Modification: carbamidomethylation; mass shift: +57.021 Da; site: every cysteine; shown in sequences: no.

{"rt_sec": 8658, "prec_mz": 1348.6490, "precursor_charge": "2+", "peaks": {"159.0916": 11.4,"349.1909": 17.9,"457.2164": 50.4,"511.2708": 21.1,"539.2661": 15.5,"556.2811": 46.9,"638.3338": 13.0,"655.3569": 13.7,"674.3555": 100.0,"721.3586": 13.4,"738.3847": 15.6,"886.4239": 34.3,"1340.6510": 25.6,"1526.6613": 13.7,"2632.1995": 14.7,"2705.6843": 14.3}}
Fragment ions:
y6 674.3555
b4 457.2164
b5 556.2811
y8 886.4239
y12 1340.6510
y3 349.1909
b7-H2O 738.3847
b5-NH3 539.2661
b6 655.3569
b6-NH3 638.3338
imm(W) 159.0916
Shortlist: {"VWGNVVTVEWADPVEEPDPEVMAK": "good"}
Modifications: none | Precursor error: -0.2 ppm | Intensity explained: 82% | Bonds covered: 7 of 23 | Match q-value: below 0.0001 | From protein: Heterogeneous nuclear ribonucleoprotein R (HNRNPR, O43390) | Position in protein: 316-339 | Observed mass: 2695.283 Da

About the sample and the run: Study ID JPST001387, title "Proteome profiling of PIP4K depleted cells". The sample is from Homo sapiens. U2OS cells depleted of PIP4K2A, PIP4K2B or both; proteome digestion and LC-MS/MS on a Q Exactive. The sample: strain: U2OS; material: cells. The digest was prepared with trypsin. The instrument used was Q Exactive.